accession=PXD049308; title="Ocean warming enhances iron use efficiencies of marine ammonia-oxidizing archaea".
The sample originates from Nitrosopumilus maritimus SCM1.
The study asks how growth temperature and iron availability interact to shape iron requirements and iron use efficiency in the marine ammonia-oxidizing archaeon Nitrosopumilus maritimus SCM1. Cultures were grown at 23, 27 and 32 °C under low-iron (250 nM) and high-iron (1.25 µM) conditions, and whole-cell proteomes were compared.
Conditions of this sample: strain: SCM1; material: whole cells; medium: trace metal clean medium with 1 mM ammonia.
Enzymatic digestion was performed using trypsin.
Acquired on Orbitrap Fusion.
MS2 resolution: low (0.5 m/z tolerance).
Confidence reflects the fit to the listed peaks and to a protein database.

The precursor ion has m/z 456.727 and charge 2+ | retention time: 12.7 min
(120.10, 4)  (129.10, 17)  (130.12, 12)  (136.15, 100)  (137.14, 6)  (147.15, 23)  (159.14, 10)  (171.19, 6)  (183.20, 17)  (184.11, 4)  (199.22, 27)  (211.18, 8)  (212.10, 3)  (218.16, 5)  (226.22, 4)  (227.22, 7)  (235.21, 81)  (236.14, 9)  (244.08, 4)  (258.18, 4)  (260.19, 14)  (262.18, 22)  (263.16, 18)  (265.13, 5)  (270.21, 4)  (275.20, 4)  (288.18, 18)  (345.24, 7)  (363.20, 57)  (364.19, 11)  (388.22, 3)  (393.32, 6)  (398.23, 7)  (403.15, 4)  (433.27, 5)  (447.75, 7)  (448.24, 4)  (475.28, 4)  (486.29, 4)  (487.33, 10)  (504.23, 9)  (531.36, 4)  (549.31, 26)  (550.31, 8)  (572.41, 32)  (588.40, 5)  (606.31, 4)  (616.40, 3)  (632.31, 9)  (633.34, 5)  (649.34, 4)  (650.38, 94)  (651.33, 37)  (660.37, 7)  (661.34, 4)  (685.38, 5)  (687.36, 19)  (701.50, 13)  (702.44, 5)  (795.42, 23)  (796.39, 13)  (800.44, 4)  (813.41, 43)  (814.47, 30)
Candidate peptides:
- VYTWTDK (99%)
Share of listed intensity explained: 59% | Cleavages seen: 6 of 6 | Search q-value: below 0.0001 | Protein match: Uncharacterized protein (Nmar_1201, A9A5U2) | Observed mass: 911.439 Da
What each peak is:
y(1)-H2O: 129.10
imm(Y): 136.15
y(1): 147.15
imm(W): 159.14
a(2): 235.21
y(2)-H2O: 244.08
y(2): 262.18
b(2): 263.16
y(4)²⁺: 275.20
y(3)-H2O: 345.24
y(3): 363.20
b(3): 364.19
precursor-H2O²⁺: 447.75
y(4)-H2O: 531.36
y(4): 549.31
b(4): 550.31
y(5)-H2O: 632.31
y(5): 650.38
y(6)-H2O: 795.42
y(6): 813.41